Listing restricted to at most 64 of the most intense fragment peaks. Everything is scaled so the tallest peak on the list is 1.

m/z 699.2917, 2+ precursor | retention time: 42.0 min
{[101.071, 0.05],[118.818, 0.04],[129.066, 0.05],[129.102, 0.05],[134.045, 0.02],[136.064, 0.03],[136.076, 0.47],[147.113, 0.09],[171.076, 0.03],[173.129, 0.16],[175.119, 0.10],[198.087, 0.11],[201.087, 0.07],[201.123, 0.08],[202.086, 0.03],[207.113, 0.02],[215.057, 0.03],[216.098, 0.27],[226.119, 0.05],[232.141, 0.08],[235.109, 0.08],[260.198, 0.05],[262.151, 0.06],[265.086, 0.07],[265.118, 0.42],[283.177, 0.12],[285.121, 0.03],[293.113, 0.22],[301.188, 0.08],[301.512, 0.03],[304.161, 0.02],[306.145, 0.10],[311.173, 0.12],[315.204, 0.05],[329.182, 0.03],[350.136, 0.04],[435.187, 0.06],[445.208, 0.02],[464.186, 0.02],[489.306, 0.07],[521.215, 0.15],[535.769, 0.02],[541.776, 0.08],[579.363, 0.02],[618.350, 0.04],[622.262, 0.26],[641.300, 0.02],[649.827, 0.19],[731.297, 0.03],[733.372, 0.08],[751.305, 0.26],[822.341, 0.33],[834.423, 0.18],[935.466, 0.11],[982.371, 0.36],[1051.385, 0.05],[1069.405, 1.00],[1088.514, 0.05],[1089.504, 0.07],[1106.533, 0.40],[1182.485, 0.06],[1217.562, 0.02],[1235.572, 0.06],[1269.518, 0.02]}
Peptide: GASISC(cam)AETGC(cam)ER
Posterior probability: 99%
Other contenders: none in contention
Molecular formula: C52H88N18O23S2 | Intensity explained: 49% | Cleavages seen: 10 of 12 | Neutral mass: 1396.569 Da | Order not shown by the fragments: G1-A2, G10-C11
Labelled peaks: y1 at 175.12 | y2 at 304.16 | y4 at 521.22 | y5 at 622.26 | y6 at 751.31 | y7 at 822.34 | y8 at 982.37 | y9 at 1069.41 | y10 at 1182.49 | y11 at 1269.52 | b2 at 129.07 | b3 at 216.10 | b4 at 329.18 | y9-18 at 1051.39 | b3-18 at 198.09 | b4-18 at 311.17 | a2 at 101.07 | a4 at 301.19 | int SI-28 at 173.13 | int AE at 201.09 | int SI at 201.12

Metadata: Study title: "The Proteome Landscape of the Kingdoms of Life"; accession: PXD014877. The sample: organism: Gallus gallus; fraction: high-pH fraction 7. The protease here was trypsin. Instrument and fragmentation method: Q Exactive, HCD.